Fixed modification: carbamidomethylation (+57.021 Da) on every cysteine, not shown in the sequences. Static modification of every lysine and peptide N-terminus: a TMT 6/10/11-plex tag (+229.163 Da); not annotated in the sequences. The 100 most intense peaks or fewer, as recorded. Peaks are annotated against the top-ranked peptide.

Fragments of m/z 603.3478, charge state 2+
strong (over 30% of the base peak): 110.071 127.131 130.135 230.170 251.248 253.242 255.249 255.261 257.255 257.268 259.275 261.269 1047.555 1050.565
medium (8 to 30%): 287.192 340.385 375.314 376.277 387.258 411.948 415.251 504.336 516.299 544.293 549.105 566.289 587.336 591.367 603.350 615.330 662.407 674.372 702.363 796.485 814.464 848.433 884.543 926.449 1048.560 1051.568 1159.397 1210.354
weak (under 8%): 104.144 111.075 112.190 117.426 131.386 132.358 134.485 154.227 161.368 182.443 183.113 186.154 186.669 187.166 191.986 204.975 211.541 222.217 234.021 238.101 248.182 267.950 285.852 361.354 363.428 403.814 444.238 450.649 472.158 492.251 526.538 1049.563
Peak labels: y1 +K at 376.28; y2 +Q at 504.34; y3 +S at 591.37; y4 +A at 662.41; b1 +G at 287.19; b2 +Q at 415.25; b3 +E at 544.29; b4 +A at 615.33; b5 +S at 702.36; a2 at 387.26; a3 at 516.30; a4 at 587.34; a5 at 674.37; prec(2+) at 603.35; intact tag at 230.17; reporter ion at 127.13; reporter ion at 130.14
Assignment: GQEASQK - 90%
Monoisotopic mass: 1204.6817 Da
Mass error: -0.6 ppm
Matched intensity: 25%
Bond coverage: 6 of 6
Species: Mytilus galloprovincialis
Measured neutral mass: 1204.681 Da

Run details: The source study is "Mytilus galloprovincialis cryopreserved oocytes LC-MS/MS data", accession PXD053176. The sample originates from Mytilus galloprovincialis. The sample: material: oocytes; multiplexed conditions: seawater control, DMSO 1.5 M, ethylene glycol 1.5 M, each cryoprotectant with flash freezing or monitored slow freezing; fraction: 3. The protease here was trypsin. Instrument used: LTQ Orbitrap Elite.